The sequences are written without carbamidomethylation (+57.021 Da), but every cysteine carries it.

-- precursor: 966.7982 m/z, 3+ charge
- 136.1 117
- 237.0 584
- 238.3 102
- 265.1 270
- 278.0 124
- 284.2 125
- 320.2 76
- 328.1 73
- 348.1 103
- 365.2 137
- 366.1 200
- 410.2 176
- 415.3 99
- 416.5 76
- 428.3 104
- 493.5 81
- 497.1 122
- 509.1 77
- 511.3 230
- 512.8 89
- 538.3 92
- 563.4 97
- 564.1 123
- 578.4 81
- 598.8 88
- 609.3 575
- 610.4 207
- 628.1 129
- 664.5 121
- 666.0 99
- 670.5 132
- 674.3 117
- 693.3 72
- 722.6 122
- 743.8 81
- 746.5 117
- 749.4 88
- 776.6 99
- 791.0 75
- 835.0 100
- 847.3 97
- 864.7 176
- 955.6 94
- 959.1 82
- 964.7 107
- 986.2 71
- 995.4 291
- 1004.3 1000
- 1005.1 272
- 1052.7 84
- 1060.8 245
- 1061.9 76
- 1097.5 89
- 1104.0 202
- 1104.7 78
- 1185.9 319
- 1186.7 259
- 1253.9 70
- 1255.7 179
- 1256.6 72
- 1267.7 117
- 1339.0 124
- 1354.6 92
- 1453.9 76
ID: unidentified
Measured neutral mass: 2897.373 Da

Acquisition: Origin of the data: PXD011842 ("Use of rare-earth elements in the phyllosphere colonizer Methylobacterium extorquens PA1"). Organism of origin: Methylorubrum extorquens PA1. Sample conditions: strain: PA1; material: bacterial cells. Cleaved with trypsin. Data were collected with HCD fragmentation on Orbitrap Fusion. Fragments were measured at unit resolution, so match them within 0.5 m/z.